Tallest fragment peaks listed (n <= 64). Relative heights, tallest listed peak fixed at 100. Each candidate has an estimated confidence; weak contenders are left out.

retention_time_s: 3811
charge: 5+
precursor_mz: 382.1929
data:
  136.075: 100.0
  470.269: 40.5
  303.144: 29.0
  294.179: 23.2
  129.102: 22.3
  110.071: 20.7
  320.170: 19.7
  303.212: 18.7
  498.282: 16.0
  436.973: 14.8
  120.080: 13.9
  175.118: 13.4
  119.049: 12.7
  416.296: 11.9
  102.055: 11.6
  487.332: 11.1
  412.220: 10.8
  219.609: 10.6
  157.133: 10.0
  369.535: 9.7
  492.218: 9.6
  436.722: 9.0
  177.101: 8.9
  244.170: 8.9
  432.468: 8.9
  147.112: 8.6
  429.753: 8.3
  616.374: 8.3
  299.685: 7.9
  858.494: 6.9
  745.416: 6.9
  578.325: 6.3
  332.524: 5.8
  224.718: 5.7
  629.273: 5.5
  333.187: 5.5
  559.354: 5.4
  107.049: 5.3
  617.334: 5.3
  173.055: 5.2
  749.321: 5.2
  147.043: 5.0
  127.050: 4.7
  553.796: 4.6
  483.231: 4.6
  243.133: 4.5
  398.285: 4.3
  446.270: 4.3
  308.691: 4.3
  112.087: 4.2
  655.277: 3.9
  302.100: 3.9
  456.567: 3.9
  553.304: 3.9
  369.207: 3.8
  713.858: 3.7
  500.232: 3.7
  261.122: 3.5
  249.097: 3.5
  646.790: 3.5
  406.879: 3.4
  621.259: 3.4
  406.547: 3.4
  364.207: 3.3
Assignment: YRYGDEQHLEEALKR
Posterior probability: 99%
Modifications: none; Intensity explained: 55%; Order not shown by the fragments: Y1-R2, E6-Q7
Fragment ions: 102.06 is imm(E) | 110.07 is imm(H) | 112.09 is imm(R-NH3) | 136.08 is imm(Y) | 173.06 is internal-GD | 175.12 is y1 | 243.13 is internal-LE | 244.17 is y4^2 | 299.69 is y5-H2O^2 | 303.14 is b2-NH3 | 303.21 is y2 | 308.69 is y5^2 | 320.17 is b2 | 332.52 is y8^3 | 364.21 is y6-H2O^2 | 398.29 is y3-H2O | 416.30 is y3 | 429.75 is y7^2 | 456.57 is y11^3 | 483.23 is b3 | 487.33 is y4 | 492.22 is internal-RYGD | 498.28 is y8^2 | 553.30 is y9-H2O^2 | 553.80 is y9-NH3^2 | 616.37 is y5 | 655.28 is b5 | 745.42 is y6 | 858.49 is y7

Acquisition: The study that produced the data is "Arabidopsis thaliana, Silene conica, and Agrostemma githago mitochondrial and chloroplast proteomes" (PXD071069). Recorded for this sample: organism: Arabidopsis thaliana; strain: Col-0; material: purified chloroplasts from rosette leaves; time: about 9 weeks after sowing; medium: potting mix, short day (10 h light); extract: PreOmics iST lysis, S-trap tryptic digest. Proteolysis was carried out with trypsin. MS/MS on Q Exactive HF, fragmentation by HCD.